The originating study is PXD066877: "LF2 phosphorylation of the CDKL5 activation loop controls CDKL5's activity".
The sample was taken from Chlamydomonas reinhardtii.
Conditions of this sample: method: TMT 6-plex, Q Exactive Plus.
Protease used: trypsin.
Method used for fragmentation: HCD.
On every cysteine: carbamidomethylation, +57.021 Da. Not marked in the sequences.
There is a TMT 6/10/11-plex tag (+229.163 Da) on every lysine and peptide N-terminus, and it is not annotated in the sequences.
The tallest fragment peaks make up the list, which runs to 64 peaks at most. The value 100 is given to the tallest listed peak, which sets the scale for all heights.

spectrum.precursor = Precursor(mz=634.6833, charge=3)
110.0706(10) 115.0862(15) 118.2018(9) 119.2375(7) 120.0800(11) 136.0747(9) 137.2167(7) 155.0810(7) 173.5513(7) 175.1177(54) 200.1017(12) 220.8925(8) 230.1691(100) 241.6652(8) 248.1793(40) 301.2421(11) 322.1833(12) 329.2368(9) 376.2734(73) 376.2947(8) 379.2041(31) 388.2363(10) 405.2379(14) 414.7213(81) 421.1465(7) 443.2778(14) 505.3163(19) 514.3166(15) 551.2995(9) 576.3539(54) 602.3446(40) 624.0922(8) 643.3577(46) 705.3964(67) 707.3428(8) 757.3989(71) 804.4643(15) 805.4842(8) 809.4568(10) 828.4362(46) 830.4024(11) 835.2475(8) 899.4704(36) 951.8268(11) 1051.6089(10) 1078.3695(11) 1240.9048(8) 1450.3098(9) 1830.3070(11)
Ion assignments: 376.2734: y1, 505.3163: y2, 576.3539: y3, 705.3964: y4, 804.4643: y5, 329.2368: b1, 443.2778: b2, 514.3166: b3, 643.3577: b4, 757.3989: b5, 828.4362: b6, 899.4704: b7, 301.2421: a1, 200.1017: int(AQ), 230.1691: intact tag
Plausible peptides:
#1 VNAENAAAQVEAEK (0.99)
Modified residues: only the fixed ones
Formula: C75[13C]8H138N20[15N]2O28
Calculated mass: 1901.0260 Da
Precursor error: +1.1 ppm
Bonds covered: 12 of 13
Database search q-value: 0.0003
Order not fixed by the main ion series: A8-Q9